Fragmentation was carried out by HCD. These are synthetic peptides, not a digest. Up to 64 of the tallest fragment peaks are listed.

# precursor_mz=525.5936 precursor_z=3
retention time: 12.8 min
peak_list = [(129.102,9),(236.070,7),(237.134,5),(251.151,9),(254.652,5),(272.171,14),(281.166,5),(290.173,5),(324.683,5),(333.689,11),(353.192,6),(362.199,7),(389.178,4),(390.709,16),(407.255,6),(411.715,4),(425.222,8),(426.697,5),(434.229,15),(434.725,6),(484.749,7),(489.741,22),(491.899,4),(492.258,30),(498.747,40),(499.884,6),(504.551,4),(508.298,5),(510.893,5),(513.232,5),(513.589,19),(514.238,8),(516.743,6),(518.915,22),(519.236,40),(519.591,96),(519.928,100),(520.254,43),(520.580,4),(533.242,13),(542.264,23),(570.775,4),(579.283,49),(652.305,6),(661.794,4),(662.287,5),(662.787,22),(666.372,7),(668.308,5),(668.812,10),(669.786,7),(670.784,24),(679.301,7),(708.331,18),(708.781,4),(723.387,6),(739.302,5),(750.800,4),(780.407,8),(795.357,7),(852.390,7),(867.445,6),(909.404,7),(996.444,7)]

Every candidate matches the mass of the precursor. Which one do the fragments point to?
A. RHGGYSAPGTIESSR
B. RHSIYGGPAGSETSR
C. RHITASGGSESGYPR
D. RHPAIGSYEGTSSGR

C, namely RHITASGGSESGYPR. b and y ions matched in the spectrum: 0 for A, 4 for B, 25 for C and 0 for D.

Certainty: firm, 99%
Annotated peaks:
int(HI): 251.151
b4^2: 254.652
y2: 272.171
b5-H2O^2: 281.166
b5^2: 290.173
b6-H2O^2: 324.683
b6^2: 333.689
b7-H2O^2: 353.192
b7^2: 362.199
y7-H2O^2: 389.178
b8^2: 390.709
b3: 407.255
b9-H2O^2: 425.222
y8^2: 426.697
b9^2: 434.229
b10-H2O^2: 489.741
y4: 492.258
b10^2: 498.747
b4: 508.298
prec-H2O^3: 519.591
prec-NH3^3: 519.928
b11^2: 542.264
b12^2: 570.775
y5: 579.283
b13^2: 652.305
b6: 666.372
y6: 708.331
b7: 723.387
b8: 780.407
y7: 795.357
y8: 852.390
b9: 867.445
y9: 909.404
y10: 996.444